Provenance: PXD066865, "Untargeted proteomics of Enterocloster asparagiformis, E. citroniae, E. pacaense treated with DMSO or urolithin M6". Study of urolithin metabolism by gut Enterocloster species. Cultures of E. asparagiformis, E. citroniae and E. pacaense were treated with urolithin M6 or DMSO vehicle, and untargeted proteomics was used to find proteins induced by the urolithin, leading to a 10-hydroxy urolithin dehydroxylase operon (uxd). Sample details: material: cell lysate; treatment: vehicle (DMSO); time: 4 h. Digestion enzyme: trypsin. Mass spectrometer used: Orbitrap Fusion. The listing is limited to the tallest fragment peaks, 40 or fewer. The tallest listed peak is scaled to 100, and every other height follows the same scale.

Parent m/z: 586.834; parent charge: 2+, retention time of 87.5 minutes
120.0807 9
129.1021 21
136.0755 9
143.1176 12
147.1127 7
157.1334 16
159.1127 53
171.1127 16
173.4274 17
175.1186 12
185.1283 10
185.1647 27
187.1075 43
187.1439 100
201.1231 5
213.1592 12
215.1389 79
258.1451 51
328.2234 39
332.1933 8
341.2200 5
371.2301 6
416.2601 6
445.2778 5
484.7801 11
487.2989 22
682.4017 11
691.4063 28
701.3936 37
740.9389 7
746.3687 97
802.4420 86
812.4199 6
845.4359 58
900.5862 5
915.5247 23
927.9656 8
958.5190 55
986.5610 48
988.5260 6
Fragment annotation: 802.4420 [y7] | 159.1127 [a2] | 258.1451 [b3] | 986.5610 [y9] | 187.1075 [b2] | 701.3936 [y6] | 915.5247 [y8] | 487.2989 [y4] | 175.1186 [y1] | 484.7801 [y9-H2O²⁺] | 416.2601 [y3] | 371.2301 [b4]
Suggested sequence: SVALTDVAQIR [0.99]
Chemical formula: C50H89N15O17
Monoisotopic mass: 1171.6561 Da
Intensity explained: 37%
Bond coverage: 7 of 10
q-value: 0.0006
From protein: Efflux RND transporter permease subunit (WMQ36_04650, A0ABV1D1I4)
Position in protein: 773-783
Protein's organism: Enterocloster hominis